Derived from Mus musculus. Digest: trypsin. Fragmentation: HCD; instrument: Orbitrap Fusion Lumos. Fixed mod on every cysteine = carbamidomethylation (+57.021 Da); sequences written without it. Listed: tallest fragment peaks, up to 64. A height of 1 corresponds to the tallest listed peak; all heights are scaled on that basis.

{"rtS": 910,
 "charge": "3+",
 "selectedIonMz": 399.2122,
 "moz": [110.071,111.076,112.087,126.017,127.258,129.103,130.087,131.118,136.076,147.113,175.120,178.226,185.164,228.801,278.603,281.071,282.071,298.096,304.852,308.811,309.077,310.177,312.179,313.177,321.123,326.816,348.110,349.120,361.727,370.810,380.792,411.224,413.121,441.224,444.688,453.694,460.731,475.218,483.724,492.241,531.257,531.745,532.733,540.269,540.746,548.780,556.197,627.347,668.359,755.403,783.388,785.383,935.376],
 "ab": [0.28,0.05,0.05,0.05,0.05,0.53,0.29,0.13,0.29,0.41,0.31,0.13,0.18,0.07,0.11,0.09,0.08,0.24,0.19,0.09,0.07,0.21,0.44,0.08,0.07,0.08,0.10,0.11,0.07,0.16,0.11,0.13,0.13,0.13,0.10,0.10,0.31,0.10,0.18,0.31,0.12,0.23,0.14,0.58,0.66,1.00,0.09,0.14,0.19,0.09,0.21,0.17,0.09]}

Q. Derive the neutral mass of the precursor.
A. Take the m/z, subtract 1.00728, multiply what remains by 3, and you get 1194.615 Da.

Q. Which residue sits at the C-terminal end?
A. R = arginine.

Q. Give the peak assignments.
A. y1 (175.120); y2 (312.179); y3 (441.224); y7^2 (492.241); y8^2 (548.780); b5 (627.347); b6 (755.403); y7-NH3^2 (483.724); y8-NH3^2 (540.269); a2 (185.164); Imm-H (110.071); Imm-R-NH3 (112.087); Imm-H isotope (111.076)

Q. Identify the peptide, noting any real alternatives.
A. VLREEQEHR 99%